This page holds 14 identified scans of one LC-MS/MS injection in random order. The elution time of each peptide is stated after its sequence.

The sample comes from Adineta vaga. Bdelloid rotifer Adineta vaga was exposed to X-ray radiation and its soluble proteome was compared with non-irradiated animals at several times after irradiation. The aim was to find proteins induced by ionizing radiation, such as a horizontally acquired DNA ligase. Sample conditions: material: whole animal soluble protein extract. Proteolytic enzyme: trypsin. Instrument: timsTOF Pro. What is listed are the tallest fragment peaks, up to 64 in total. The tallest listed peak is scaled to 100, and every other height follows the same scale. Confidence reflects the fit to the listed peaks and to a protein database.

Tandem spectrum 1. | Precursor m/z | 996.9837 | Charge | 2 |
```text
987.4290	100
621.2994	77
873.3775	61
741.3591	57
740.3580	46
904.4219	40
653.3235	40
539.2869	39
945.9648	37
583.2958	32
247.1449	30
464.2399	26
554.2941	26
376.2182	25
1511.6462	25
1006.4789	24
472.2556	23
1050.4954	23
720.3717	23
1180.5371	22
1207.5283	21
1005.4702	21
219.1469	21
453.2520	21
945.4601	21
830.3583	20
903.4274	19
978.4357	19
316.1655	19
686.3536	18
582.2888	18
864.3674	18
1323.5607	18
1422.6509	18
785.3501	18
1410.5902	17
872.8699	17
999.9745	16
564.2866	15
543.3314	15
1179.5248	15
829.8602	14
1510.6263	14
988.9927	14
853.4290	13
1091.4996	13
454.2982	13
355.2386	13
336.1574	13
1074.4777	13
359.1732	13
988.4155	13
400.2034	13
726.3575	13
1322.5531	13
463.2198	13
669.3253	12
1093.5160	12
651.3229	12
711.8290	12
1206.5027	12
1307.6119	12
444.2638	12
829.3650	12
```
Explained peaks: 359.1732 b3, 444.2638 a4, 472.2556 b4, 621.2994 y5, 686.3536 b6, 711.8290 y12 2+, 720.3717 y6, 726.3575 b13-H2O 2+, 853.4290 y15 2+, 1050.4954 y9, 1179.5248 y10, 1307.6119 y11, 1422.6509 y12
Top hit: TWAIVDKETNDVPYEGR - high
Retention time: 49.8 min

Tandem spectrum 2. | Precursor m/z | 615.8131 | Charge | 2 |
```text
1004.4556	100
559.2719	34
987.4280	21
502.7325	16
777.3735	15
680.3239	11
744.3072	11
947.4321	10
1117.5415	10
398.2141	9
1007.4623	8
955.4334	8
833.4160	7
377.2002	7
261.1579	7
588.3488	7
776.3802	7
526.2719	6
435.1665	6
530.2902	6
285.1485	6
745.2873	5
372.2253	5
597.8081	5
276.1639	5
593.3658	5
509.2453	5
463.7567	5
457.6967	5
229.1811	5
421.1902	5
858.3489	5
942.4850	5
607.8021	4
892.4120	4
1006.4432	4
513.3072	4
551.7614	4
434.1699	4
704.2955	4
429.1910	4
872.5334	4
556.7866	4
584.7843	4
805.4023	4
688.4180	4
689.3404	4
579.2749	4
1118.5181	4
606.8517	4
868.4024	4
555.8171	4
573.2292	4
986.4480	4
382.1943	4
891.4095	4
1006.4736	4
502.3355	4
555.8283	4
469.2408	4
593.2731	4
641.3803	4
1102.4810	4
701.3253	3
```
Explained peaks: 261.1579 y2, 398.2141 y3, 429.1910 YQH internal, 502.7325 y9 2+, 509.2453 y4-NH3, 526.2719 y4, 559.2719 y10 2+, 689.3404 y5, 776.3802 y6, 833.4160 b8, 947.4321 y8, 986.4480 y9-H2O, 987.4280 y9-NH3, 1004.4556 y9, 1117.5415 y10
Top hit: IIGGNSYQHNK - high
Retention time: 4.7 min

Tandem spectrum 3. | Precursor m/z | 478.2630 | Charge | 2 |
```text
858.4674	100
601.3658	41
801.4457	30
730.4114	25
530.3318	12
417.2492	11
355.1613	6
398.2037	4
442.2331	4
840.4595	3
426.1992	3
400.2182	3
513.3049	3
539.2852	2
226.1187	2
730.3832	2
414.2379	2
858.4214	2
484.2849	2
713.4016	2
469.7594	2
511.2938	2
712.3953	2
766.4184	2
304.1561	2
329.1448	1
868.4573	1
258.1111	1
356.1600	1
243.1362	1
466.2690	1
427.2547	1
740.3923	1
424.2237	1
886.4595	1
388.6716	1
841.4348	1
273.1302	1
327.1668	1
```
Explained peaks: 226.1187 b3, 243.1362 IE internal, 327.1668 a4, 355.1613 b4, 398.2037 a5, 400.2182 y3-NH3, 414.2379 y7 2+, 417.2492 y3, 426.1992 b5, 427.2547 EAII internal, 469.7594 precursor-NH3 2+, 513.3049 y4-NH3, 530.3318 y4, 539.2852 b6, 601.3658 y5, 712.3953 y6-H2O, 730.4114 y6
Top hit: GAPEAIIER - high
Retention time: 55.9 min

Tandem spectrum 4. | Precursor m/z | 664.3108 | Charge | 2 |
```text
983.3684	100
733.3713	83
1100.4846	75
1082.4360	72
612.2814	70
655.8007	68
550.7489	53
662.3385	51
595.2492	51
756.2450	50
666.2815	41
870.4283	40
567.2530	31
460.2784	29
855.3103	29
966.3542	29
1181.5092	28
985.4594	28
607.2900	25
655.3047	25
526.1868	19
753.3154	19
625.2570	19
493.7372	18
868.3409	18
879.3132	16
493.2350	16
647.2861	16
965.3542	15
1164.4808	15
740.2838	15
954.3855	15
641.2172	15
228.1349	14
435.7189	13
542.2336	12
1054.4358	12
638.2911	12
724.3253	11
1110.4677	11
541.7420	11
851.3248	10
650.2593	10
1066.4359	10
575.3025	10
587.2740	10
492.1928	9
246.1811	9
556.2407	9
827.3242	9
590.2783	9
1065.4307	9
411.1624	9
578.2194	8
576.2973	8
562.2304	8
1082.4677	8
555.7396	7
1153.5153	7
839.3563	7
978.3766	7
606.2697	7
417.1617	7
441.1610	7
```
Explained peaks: 228.1349 b2, 246.1811 y2, 411.1624 DHAS internal, 417.1617 SDDV internal, 435.7189 y8 2+, 441.1610 b4-NH3, 460.2784 y4, 492.1928 b9 2+, 493.2350 y9 2+, 493.7372 y9 2+ isotope, 541.7420 y10-H2O 2+, 542.2336 y10-NH3 2+, 550.7489 y10 2+, 567.2530 a5, 575.3025 y5, 578.2194 b5-NH3, 595.2492 b5, 607.2900 y11 2+, 638.2911 a6, 655.3047 precursor-H2O 2+, 655.8007 precursor-NH3 2+, 662.3385 y6, 666.2815 b6, 733.3713 y7, 753.3154 b7, 851.3248 b8-NH3, 868.3409 b8, 870.4283 y8, 965.3542 b9-H2O, 966.3542 b9-NH3, 983.3684 b9, 985.4594 y9, 1054.4358 a10, 1082.4360 b10, 1082.4677 y10-H2O, 1100.4846 y10, 1153.5153 a11, 1164.4808 b11-NH3, 1181.5092 b11
Top hit: NIDDHASDDVVK - high
Retention time: 19.1 min

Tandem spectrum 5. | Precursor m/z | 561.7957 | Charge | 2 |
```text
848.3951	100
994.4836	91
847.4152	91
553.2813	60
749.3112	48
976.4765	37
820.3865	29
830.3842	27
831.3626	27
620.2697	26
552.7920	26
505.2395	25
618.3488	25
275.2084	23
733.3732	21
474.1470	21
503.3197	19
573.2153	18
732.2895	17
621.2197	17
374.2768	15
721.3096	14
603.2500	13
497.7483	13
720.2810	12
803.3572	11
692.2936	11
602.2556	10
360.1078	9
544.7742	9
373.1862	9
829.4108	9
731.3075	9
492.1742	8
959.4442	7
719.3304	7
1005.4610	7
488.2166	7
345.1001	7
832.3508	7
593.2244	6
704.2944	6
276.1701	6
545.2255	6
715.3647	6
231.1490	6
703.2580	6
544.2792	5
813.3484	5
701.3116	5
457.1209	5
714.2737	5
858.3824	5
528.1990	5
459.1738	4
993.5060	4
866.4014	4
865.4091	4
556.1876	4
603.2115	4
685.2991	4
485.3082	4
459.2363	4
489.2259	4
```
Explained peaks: 275.2084 y2, 276.1701 b2, 373.1862 b3-NH3, 374.2768 y3, 459.1738 DDEV internal, 474.1470 NDDE internal, 485.3082 y4-H2O, 488.2166 b4-NH3, 492.1742 FNDD internal, 497.7483 y8 2+, 503.3197 y4, 505.2395 b4, 552.7920 precursor-H2O 2+, 553.2813 precursor-NH3 2+, 602.2556 b5-H2O, 603.2500 b5-NH3, 618.3488 y5, 620.2697 b5, 715.3647 y6-H2O, 731.3075 b6-H2O, 732.2895 b6-NH3, 733.3732 y6, 749.3112 b6, 829.4108 y7-H2O, 831.3626 b7-NH3, 847.4152 y7, 959.4442 b8-NH3, 976.4765 b8, 994.4836 y8
Top hit: KFNDDEVKK - high
Retention time: 2.6 min

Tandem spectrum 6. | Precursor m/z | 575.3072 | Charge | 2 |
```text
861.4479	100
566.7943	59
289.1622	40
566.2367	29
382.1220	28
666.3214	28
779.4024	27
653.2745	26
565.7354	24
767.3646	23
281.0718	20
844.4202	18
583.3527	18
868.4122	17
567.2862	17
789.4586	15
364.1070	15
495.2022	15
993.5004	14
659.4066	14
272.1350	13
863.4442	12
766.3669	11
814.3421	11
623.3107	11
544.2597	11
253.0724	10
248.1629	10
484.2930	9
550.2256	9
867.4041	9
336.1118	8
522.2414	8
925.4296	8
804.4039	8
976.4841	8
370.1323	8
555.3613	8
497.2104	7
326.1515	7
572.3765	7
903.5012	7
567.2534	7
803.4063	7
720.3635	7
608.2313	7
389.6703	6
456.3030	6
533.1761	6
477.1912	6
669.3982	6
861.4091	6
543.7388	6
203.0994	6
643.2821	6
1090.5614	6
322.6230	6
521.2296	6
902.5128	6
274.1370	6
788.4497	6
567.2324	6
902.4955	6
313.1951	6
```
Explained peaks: 272.1350 b2, 289.1622 y2, 484.2930 b4, 550.2256 y4-NH3, 555.3613 a5, 566.7943 precursor-NH3 2+, 567.2534 y4, 583.3527 b5, 666.3214 y5, 779.4024 y6, 844.4202 b7-NH3, 861.4479 b7, 993.5004 y8
Top hit: RDVIVYDNR - high
Retention time: 17.7 min

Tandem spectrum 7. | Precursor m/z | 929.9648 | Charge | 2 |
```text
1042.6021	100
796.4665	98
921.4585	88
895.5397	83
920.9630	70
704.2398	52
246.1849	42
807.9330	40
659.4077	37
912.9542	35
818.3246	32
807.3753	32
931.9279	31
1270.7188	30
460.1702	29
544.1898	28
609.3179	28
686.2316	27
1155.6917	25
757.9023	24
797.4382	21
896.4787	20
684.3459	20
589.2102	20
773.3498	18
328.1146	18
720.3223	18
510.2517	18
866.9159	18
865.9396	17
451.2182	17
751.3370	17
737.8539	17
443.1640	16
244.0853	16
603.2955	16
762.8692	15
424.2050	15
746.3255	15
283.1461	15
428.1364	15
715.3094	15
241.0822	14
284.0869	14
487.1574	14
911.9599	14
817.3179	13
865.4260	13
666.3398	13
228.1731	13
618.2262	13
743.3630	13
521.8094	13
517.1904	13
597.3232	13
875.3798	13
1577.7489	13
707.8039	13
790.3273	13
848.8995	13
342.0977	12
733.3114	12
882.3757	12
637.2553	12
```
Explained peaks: 228.1731 y2-H2O, 246.1849 y2, 328.1146 b3-H2O, 460.1702 b4, 521.8094 y9 2+, 589.2102 b5, 659.4077 y6, 686.2316 b6-H2O, 704.2398 b6, 715.3094 b12 2+, 796.4665 y7, 807.3753 b14 2+, 807.9330 y14 2+, 817.3179 b7, 865.4260 y15 2+, 895.5397 y8, 920.9630 precursor-H2O 2+, 921.4585 precursor-NH3 2+, 1042.6021 y9, 1155.6917 y10, 1270.7188 y11
Top hit: EDTNEDIFVHQTAIVK - high
Retention time: 49.2 min

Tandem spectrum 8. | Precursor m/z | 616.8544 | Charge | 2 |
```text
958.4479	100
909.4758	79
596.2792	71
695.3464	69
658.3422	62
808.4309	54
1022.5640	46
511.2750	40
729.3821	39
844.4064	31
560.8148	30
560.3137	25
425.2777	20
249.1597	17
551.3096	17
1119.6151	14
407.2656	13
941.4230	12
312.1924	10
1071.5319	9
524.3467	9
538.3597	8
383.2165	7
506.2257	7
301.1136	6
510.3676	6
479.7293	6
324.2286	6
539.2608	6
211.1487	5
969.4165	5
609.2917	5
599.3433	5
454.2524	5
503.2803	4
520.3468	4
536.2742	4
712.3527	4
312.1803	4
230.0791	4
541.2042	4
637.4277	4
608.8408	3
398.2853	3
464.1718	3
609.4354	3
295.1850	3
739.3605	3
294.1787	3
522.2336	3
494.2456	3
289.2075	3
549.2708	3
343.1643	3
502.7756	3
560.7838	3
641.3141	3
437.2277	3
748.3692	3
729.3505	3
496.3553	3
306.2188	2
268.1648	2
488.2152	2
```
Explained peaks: 294.1787 PLT-H2O internal, 306.2188 b3-H2O, 312.1924 PLT internal, 324.2286 b3, 407.2656 b4-H2O, 425.2777 b4, 502.7756 y9-H2O 2+, 510.3676 a5, 520.3468 b5-H2O, 522.2336 y4-NH3, 524.3467 PLTLV internal, 538.3597 b5, 539.2608 y4, 551.3096 y10-H2O 2+, 560.3137 y10 2+, 560.8148 y10 2+ isotope, 596.2792 y5, 609.4354 a6, 637.4277 b6, 695.3464 y6, 808.4309 y7, 909.4758 y8, 1022.5640 y9, 1119.6151 y10
Top hit: LPLTLVGNSYR - high
Retention time: 52.9 min

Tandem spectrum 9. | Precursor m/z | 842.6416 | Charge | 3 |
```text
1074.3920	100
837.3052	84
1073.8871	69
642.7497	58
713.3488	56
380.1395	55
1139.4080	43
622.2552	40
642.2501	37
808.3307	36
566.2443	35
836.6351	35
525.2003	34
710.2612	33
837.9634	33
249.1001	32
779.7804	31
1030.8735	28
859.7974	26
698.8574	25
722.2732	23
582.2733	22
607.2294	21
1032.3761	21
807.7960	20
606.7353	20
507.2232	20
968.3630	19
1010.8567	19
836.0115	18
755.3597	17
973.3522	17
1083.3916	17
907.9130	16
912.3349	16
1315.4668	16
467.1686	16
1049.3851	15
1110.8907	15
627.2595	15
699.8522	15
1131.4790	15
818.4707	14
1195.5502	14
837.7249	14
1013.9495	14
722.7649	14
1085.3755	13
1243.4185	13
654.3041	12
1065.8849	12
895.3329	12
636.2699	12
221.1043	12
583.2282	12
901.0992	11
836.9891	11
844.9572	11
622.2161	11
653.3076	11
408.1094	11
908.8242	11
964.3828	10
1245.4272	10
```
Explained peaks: 221.1043 a2, 249.1001 b2, 380.1395 b3, 467.1686 b4, 507.2232 y4, 525.2003 b9 2+, 606.7353 b10 2+, 622.2161 y9 2+, 622.2552 y5, 642.2501 b11 2+, 642.7497 b11 2+ isotope, 710.2612 b6, 722.2732 b12 2+, 779.7804 b13 2+, 807.7960 y12 2+, 808.3307 y6, 836.6351 precursor-H2O 3+, 859.7974 b14 2+, 908.8242 y14 2+, 912.3349 b8, 968.3630 y7, 973.3522 y15 2+, 1032.3761 b9-NH3, 1049.3851 b9, 1073.8871 y17 2+, 1074.3920 y17 2+ isotope, 1083.3916 y8, 1139.4080 y18 2+, 1243.4185 y9
Top hit: (-17.03)-QHMSNEMAHYAC(+57.02)DC(+57.02)WDAEC(+57.02)K - high
Retention time: 49.0 min

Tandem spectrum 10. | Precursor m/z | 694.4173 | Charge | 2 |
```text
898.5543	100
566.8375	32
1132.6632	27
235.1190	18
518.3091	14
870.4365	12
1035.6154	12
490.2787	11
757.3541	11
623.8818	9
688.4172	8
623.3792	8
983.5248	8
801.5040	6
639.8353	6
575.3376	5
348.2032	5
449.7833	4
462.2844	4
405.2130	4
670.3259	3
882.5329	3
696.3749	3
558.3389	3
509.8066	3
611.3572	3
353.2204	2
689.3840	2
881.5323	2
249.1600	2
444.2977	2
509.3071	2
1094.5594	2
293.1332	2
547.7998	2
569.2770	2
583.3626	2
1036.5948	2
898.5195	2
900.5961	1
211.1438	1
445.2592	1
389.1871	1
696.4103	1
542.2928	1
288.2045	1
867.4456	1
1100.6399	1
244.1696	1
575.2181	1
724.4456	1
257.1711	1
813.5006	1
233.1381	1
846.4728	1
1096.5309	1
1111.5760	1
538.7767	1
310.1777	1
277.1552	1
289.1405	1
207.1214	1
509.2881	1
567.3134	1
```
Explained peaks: 211.1438 IP internal, 235.1190 PH internal, 288.2045 y2, 348.2032 IPH internal, 353.2204 b4, 444.2977 y4, 445.2592 IPHP internal, 449.7833 y8 2+, 462.2844 a5, 490.2787 b5, 509.8066 y9-NH3 2+, 518.3091 y9 2+, 558.3389 PHPLI internal, 566.8375 y10 2+, 575.3376 y5, 611.3572 PLIMGV internal, 623.3792 y11 2+, 623.8818 y11 2+ isotope, 688.4172 y6, 689.3840 PHPLIM internal, 801.5040 y7, 813.5006 b8, 881.5323 y8-NH3, 898.5543 y8, 1035.6154 y9, 1100.6399 b11, 1132.6632 y10
Top hit: AAIPHPLIMGVIR - high
Retention time: 57.5 min

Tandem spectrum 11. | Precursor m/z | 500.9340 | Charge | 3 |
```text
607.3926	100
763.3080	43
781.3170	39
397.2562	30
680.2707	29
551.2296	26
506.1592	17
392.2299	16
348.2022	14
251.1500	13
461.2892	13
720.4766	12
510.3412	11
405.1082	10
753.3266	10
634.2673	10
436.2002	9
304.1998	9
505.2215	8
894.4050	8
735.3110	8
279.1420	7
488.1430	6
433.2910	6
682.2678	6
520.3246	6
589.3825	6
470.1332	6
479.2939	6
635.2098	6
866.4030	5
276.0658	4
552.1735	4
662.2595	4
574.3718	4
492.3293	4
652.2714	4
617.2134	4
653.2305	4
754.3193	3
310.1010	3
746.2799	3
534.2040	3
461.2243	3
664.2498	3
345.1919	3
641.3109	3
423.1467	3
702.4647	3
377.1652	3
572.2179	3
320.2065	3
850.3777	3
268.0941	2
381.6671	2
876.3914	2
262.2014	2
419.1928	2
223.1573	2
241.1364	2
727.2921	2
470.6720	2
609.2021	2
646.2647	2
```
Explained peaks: 223.1573 IH-CO internal, 251.1500 IH internal, 276.0658 C(+57.02)D internal, 304.1998 y5 2+, 348.2022 PIH internal, 397.2562 y3, 405.1082 C(+57.02)DE internal, 436.2002 b3, 461.2892 LPIH internal, 492.3293 y4-H2O, 510.3412 y4, 534.2040 b4-NH3, 551.2296 b4, 552.1735 FC(+57.02)DE internal, 607.3926 y5, 652.2714 a5, 662.2595 b5-H2O, 680.2707 b5, 720.4766 y6, 753.3266 a6, 763.3080 b6-H2O, 781.3170 b6, 866.4030 a7, 876.3914 b7-H2O, 894.4050 b7
Top hit: KFC(+57.02)DETLPIHLK - high
Retention time: 42.3 min

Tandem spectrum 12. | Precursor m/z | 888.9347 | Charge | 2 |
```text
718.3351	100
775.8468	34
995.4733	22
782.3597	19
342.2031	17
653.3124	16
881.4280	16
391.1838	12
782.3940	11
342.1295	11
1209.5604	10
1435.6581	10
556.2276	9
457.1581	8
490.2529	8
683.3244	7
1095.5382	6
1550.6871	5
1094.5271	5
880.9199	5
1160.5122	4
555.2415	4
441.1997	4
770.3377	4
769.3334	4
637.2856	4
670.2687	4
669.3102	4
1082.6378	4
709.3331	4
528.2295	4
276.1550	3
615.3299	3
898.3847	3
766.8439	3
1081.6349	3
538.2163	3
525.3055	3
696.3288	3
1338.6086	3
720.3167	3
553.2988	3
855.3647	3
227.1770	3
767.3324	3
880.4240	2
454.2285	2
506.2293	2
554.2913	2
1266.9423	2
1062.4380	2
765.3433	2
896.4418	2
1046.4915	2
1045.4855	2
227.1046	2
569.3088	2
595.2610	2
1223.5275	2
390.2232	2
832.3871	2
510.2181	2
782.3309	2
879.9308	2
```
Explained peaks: 227.1046 PE internal, 227.1770 b2, 276.1550 y2, 342.1295 DPE internal, 342.2031 b3, 391.1838 y3, 441.1997 PEDV internal, 457.1581 DPED internal, 490.2529 y4, 506.2293 NVEY internal, 555.2415 PEDVN internal, 653.3124 y5, 683.3244 b6, 709.3331 y12-H2O 2+, 718.3351 y12 2+, 766.8439 y13-H2O 2+, 767.3324 y13-NH3 2+, 775.8468 y13 2+, 782.3597 y6, 782.3940 b7, 832.3871 y14 2+, 879.9308 precursor-H2O 2+, 880.4240 precursor-NH3 2+, 880.9199 precursor-NH3 2+ isotope, 881.4280 y7, 896.4418 b8, 995.4733 y8, 1094.5271 y9, 1095.5382 y9 isotope, 1209.5604 y10, 1338.6086 y11, 1435.6581 y12, 1550.6871 y13
Top hit: LLDPEDVNVEYVDEK - high
Retention time: 63.6 min

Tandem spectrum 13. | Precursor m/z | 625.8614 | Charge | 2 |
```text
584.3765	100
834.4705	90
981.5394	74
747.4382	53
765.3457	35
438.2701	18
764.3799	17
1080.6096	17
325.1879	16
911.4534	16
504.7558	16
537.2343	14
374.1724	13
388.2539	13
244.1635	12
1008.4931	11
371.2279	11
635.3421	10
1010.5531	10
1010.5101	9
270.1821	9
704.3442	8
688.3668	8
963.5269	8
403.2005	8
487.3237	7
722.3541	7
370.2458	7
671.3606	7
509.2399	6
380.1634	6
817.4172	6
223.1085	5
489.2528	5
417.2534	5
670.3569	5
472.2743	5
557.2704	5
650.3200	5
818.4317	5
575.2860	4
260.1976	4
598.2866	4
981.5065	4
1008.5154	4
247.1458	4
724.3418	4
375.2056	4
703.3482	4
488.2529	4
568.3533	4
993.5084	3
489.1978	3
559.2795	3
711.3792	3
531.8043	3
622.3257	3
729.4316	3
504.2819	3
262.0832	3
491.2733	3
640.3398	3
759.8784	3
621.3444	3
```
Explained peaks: 247.1458 VF internal, 260.1976 y2, 270.1821 b3, 325.1879 PVQ internal, 370.2458 y3-H2O, 371.2279 y3-NH3, 388.2539 y3, 417.2534 b4, 438.2701 PVQI internal, 487.3237 y4, 488.2529 YPVQ internal, 491.2733 y8 2+, 504.2819 b5, 531.8043 y9-H2O 2+, 584.3765 y5, 747.4382 y6, 834.4705 y7, 963.5269 y8-H2O, 981.5394 y8, 1080.6096 y9
Top hit: GLVFSYPVQIK - high
Retention time: 67.7 min

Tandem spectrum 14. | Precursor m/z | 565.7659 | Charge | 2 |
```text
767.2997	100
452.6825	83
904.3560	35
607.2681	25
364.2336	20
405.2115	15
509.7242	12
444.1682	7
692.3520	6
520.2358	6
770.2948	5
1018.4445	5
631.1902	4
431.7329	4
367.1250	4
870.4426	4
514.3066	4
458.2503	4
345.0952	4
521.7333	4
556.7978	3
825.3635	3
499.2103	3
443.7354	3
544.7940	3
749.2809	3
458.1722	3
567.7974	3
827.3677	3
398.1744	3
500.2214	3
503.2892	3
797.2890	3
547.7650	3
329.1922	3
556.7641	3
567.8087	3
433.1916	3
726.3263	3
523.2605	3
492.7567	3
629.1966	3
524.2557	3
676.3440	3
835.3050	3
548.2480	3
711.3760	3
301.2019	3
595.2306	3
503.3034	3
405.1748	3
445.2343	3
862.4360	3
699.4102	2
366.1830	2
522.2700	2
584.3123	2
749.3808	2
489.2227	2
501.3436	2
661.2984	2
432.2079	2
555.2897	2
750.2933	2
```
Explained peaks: 364.2336 b3, 405.2115 y3, 444.1682 y7-NH3 2+, 452.6825 y7 2+, 500.2214 y8-H2O 2+, 520.2358 y4, 556.7641 precursor-H2O 2+, 607.2681 y5, 726.3263 b6, 749.2809 y6-H2O, 767.2997 y6, 904.3560 y7
Top hit: LLHC(+57.02)SDETR - high
Retention time: 4.7 min